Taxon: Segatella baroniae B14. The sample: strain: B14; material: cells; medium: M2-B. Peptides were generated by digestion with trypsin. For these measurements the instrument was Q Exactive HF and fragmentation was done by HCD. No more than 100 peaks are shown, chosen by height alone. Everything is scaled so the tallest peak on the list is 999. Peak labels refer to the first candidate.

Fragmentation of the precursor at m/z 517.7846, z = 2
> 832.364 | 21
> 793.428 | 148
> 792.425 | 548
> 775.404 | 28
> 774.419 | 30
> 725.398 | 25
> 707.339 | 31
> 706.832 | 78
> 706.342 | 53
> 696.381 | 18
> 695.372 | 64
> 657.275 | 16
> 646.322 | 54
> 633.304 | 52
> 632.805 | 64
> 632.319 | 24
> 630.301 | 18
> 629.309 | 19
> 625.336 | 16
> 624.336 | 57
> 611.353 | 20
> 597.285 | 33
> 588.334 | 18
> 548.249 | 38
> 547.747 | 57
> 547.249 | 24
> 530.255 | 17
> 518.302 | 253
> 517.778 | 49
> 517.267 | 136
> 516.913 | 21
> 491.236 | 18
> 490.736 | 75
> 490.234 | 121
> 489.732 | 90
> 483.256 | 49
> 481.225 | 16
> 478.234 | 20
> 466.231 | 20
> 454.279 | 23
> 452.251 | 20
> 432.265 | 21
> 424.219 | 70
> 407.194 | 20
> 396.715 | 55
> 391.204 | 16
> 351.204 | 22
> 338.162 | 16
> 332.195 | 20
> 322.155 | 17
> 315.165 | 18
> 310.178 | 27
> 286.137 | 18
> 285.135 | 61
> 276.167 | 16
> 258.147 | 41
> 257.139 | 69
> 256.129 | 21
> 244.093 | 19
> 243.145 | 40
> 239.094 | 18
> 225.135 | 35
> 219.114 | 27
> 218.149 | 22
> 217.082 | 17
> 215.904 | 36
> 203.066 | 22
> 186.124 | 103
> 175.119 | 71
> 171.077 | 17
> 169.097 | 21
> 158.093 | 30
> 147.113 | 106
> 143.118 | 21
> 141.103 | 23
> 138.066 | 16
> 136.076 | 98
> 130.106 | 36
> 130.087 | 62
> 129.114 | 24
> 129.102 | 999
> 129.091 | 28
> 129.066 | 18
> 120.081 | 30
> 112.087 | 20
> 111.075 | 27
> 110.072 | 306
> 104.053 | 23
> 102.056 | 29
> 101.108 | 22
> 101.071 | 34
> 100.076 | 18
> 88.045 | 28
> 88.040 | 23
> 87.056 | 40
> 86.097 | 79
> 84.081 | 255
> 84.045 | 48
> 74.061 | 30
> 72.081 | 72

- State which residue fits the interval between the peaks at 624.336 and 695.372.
  The spacing comes out at 71.036. That corresponds to alanine (A), residue mass 71.037.

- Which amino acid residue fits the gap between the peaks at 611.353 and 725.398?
  The residue mass of asparagine (N) is 114.043, which matches the gap of 114.045.

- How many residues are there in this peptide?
  The peptide is 10 residues long.

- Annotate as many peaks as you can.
  y1-H2O at 129.102, y7 at 792.425, Imm-K-NH3 at 84.081, y7 isotope at 793.428, y1 at 147.113, Imm-Y at 136.076, Imm-L/I at 86.097, y3 at 424.219, y6 at 695.372, y1-NH3 at 130.087, y5 at 624.336, y7 2+ at 396.715, internal-PASINY at 646.322, internal-PASIN at 483.256, b3 at 243.145, a2 at 87.056, y1-H2O isotope at 130.106, b3-H2O at 225.135, y7-H2O at 774.419, y7-NH3 at 775.404, y2 at 310.178, b8 at 725.398, Imm-K at 101.108, internal-PAS at 256.129, internal-SINY at 478.234, y3-NH3 at 407.194, y8-NH3 2+ at 452.251, b7 at 611.353, internal-SIN at 315.165, y6 isotope at 696.381, y5 isotope at 625.336

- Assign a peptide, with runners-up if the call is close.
  GGKPASINYK
Assignment confidence: near certain
Alternative assignments: none close

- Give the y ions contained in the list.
  y1, y2, y3, y5, y6 and y7.